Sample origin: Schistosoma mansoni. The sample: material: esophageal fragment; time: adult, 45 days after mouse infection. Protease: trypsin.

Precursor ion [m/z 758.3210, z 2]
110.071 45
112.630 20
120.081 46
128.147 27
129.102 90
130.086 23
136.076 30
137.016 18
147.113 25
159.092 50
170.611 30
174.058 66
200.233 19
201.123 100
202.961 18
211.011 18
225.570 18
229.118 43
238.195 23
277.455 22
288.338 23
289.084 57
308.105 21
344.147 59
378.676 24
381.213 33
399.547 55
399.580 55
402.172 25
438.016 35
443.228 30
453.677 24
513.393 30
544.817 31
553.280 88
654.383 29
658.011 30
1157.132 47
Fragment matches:
147.11: y_1
553.28: y_4
174.06: b_1
289.08: b_2
402.17: b_3
129.10: y_1-H2O
130.09: y_1-NH3
344.15: DLD internal
120.08: imm(F)
159.09: imm(W)
Candidate sequences: {"[Acetyl]-MDLDEWMFC[Carbamidomethyl]VK": "99%"}
Elemental formula: C67H98N14O20S3
Bond coverage: 5 of 10
Protein match: Serine/threonine-protein phosphatase (G4VCC1)
Residues: 1-11